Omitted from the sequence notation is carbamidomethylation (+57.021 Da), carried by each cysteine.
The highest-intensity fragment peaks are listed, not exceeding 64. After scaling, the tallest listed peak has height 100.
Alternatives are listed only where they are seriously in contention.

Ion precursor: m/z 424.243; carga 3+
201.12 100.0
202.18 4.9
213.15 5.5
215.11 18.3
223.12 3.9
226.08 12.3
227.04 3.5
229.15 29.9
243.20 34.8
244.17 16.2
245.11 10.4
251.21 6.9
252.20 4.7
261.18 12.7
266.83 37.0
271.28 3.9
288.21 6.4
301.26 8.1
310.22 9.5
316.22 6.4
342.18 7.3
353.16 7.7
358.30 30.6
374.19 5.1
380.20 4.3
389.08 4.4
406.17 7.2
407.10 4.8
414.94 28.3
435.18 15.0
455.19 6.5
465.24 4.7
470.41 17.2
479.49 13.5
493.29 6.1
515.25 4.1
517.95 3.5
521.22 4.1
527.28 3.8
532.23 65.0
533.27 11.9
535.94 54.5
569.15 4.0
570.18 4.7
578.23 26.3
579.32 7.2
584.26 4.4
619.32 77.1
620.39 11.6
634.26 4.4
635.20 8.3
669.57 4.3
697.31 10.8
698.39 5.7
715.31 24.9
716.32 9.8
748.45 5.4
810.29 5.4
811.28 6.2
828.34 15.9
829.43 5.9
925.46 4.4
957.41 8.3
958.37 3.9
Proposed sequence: TVIEIHGFLNK, probability 0.99
Modified residues: none | Calculated mass: 1269.7081 Da | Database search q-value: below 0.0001 | Taxon: Bacillus subtilis | Observed mass: 1269.707 Da | Order not shown by the fragments: T1-V2, N10-K11
Matched peaks:
201.12 100.0 [b2]
202.18 4.9 [none]
213.15 5.5 [none]
215.11 18.3 [none]
223.12 3.9 [none]
226.08 12.3 [none]
227.04 3.5 [none]
229.15 29.9 [none]
243.20 34.8 [y2-H2O]
244.17 16.2 [none]
245.11 10.4 [none]
251.21 6.9 [none]
252.20 4.7 [none]
261.18 12.7 [y2]
266.83 37.0 [none]
271.28 3.9 [none]
288.21 6.4 [none]
301.26 8.1 [none]
310.22 9.5 [none]
316.22 6.4 [none]
342.18 7.3 [none]
353.16 7.7 [none]
358.30 30.6 [y6^2+]
374.19 5.1 [y3]
380.20 4.3 [none]
389.08 4.4 [none]
406.17 7.2 [none]
407.10 4.8 [none]
414.94 28.3 [y7^2+]
435.18 15.0 [none]
455.19 6.5 [none]
465.24 4.7 [none]
470.41 17.2 [y8-H2O^2+]
479.49 13.5 [y8^2+]
493.29 6.1 [none]
515.25 4.1 [none]
517.95 3.5 [none]
521.22 4.1 [y4]
527.28 3.8 [none]
532.23 65.0 [none]
533.27 11.9 [none]
535.94 54.5 [y9^2+]
569.15 4.0 [none]
570.18 4.7 [none]
578.23 26.3 [y5]
579.32 7.2 [y5 iso1]
584.26 4.4 [none]
619.32 77.1 [none]
620.39 11.6 [none]
634.26 4.4 [none]
635.20 8.3 [none]
669.57 4.3 [none]
697.31 10.8 [none]
698.39 5.7 [none]
715.31 24.9 [y6]
716.32 9.8 [y6 iso1]
748.45 5.4 [none]
810.29 5.4 [none]
811.28 6.2 [none]
828.34 15.9 [y7]
829.43 5.9 [y7 iso1]
925.46 4.4 [none]
957.41 8.3 [y8]
958.37 3.9 [y8 iso1]

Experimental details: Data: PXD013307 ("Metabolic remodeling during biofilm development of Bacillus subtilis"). The sample under study is from Bacillus subtilis subsp. subtilis NCIB 3610 = ATCC 6051 = DSM 10. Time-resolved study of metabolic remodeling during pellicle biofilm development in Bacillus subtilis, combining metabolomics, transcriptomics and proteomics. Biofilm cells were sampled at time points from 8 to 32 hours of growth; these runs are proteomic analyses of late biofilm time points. Conditions of this sample: strain: NCIB 3610; material: pellicle biofilm cells; time: 32 h. Peptides were produced with trypsin as the protease. The fragmentation method was HCD. Fragment m/z values are accurate only to about 0.5.